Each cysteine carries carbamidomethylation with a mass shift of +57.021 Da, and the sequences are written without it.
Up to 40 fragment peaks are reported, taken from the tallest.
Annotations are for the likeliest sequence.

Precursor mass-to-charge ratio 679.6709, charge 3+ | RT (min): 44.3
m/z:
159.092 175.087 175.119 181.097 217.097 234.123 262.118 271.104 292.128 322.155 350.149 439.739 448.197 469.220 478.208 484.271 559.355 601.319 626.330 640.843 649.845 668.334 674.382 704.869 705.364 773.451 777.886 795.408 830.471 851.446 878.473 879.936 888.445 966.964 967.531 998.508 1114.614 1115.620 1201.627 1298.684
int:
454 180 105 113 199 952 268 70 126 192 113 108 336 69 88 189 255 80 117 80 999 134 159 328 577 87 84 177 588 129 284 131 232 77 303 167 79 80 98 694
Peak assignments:
175.119	y1 +R
559.355	y5
674.382	y6 +D
773.451	y7 +V
830.471	y8 +G
967.531	y9 +H
484.271	y9^2
1201.627	y11 +SF
601.319	y11^2
1298.684	y12 +P
649.845	y12^2
795.408	y14^2 +YQ
888.445	y15^2 +W
262.118	b2 +NF
448.197	b3 +W
640.843	y12-H2O^2
704.869	y13-H2O^2
705.364	y13-NH3^2
879.936	y15-NH3^2
234.123	a2
292.128	int. YQ
322.155	int. WY-CO
350.149	int. WY
469.220	int. PSFH
478.208	int. WYQ
159.092	W immonium
Proposed peptide: NFWYQPSFHGVDLSALR
Chance of being right: 99%
Mods: none; Elemental formula: C96H133N25O25; Monoisotopic mass: 2035.9904 Da; Precursor mass error: +0.2 ppm; Matched intensity: 81%; Backbone bonds with an ion: 10 of 16; From protein: Histone-arginine methyltransferase CARM1 (CARM1, Q86X55); Residues: 311-327; Observed mass: 2035.991 Da

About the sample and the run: Species of origin: Homo sapiens. The experiment used HCD for fragmentation.